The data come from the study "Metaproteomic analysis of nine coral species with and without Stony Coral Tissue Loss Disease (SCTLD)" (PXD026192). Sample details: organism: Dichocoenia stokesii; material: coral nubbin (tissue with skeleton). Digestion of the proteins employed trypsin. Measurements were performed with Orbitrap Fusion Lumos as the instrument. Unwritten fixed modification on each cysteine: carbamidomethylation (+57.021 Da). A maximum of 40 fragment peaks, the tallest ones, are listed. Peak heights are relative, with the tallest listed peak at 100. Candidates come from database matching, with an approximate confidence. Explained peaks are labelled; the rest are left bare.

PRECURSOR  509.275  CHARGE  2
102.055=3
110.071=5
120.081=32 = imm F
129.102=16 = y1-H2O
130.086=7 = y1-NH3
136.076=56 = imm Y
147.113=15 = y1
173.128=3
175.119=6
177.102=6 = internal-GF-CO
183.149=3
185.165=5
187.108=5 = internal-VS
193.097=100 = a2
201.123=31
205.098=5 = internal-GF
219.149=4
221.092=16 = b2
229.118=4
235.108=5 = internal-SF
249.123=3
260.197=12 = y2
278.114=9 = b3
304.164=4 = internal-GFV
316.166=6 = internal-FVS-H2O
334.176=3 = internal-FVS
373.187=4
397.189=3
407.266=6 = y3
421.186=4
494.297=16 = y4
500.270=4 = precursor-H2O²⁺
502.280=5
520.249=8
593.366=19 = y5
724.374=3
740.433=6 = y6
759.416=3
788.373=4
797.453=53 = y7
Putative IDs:
1. GYGFVSFIK [high]
Elemental formula: C51H72N10O12
Calculated mass: 1016.5331 Da
Intensity explained: 80%
Residues whose order the peaks leave open: G1-Y2